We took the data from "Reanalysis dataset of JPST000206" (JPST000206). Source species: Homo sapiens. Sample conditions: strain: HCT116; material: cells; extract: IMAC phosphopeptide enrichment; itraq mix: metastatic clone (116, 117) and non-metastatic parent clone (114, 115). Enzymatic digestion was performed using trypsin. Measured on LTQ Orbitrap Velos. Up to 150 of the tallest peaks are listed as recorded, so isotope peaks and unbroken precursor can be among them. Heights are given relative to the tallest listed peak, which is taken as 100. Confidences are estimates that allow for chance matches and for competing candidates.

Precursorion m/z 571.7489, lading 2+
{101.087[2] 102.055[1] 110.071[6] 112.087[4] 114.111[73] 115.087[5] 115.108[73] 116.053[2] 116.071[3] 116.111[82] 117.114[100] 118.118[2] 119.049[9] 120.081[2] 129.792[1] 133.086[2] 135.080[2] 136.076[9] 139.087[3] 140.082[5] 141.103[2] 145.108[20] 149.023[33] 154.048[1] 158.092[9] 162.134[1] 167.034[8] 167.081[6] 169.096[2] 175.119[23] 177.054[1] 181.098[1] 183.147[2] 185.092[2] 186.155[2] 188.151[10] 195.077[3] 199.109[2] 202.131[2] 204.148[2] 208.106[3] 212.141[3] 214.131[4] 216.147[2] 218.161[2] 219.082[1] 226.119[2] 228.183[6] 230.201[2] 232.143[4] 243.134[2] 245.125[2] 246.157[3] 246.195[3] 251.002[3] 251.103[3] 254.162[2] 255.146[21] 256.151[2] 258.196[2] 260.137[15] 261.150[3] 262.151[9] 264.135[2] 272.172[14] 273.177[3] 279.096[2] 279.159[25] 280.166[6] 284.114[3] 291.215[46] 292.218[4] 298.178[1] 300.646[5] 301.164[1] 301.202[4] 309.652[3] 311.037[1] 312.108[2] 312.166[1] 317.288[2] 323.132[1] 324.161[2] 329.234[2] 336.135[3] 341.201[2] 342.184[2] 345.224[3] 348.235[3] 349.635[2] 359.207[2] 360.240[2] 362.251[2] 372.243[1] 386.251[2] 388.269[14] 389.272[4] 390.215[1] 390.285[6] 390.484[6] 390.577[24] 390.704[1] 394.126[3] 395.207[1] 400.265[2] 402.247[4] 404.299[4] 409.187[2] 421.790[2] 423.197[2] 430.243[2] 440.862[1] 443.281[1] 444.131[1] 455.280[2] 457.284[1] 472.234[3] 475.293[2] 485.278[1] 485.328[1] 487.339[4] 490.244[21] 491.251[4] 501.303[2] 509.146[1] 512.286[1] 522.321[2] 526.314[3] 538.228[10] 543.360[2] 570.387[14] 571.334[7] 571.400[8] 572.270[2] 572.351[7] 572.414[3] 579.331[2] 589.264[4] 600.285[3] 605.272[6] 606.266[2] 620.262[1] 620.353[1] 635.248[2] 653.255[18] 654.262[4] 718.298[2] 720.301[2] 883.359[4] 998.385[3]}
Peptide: (itraq4)-DYDDMSPR, 99%
Modifications: an iTRAQ 4-plex tag on the N-terminus; Precursor error: +0.1 ppm; Backbone bonds with an ion: 7 of 7; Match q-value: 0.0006; Protein match: Heterogeneous nuclear ribonucleoprotein K (HNRNPK, P61978); Location: 279-286; Protein's organism: Homo sapiens
Peak assignments: 175.119 [y1 +R], 272.172 [y2 +P], 359.207 [y3 +S], 490.244 [y4 +M], 605.272 [y5 +D], 720.301 [y6 +D], 883.359 [y7 +Y], 260.137 [b1 +(itraq4)-D], 423.197 [b2 +Y], 538.228 [b3 +D], 653.255 [b4 +D], 158.092 [y1-NH3], 254.162 [y2-H2O], 255.146 [y2-NH3], 472.234 [y4-H2O], 635.248 [b4-H2O], 232.143 [a1], 395.207 [a2], 394.126 [YDD internal], 112.087 [imm(R-NH3)], 136.076 [imm(Y)], 145.108 [intact tag], 114.111 [reporter], 115.108 [reporter], 116.111 [reporter], 117.114 [reporter], 118.118 [reporter iso1], 256.151 [y2-NH3 iso1], 273.177 [y2 iso1], 491.251 [y4 iso1], 654.262 [b4 iso1]